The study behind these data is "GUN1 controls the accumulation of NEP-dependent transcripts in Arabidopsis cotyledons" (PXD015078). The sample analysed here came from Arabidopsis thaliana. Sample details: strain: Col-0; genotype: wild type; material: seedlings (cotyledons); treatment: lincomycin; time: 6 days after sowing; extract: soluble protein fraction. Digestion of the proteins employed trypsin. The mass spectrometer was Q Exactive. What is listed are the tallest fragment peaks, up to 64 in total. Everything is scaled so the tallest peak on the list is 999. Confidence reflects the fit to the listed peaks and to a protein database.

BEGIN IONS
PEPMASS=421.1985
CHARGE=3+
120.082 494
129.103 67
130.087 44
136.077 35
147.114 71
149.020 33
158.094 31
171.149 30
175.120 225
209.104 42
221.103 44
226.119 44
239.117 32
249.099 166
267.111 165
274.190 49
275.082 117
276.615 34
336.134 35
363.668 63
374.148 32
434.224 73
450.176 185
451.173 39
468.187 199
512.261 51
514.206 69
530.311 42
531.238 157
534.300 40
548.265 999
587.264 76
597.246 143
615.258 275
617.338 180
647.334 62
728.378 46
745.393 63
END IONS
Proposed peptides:
- EHSNFVNC[Carbamidomethyl]VR, 99%
Mods: carbamidomethylation on C8
Calculated mass: 1260.5670 Da
Backbone bonds with an ion: 7 of 9
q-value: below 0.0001
Precursor neutral mass: 1260.574 Da
Identified fragments:
* 175.120 = y1
* 274.190 = y2
* 434.224 = y3
* 548.265 = y4
* 647.334 = y5
* 267.111 = b2
* 468.187 = b4
* 615.258 = b5
* 158.094 = y1-NH3
* 209.104 = y3-NH3^2+
* 531.238 = y4-NH3
* 249.099 = b2-H2O
* 336.134 = b3-H2O
* 450.176 = b4-H2O
* 597.246 = b5-H2O
* 239.117 = a2
* 587.264 = a5
* 275.082 = internal-NC[Carbamidomethyl]
* 120.082 = imm(F)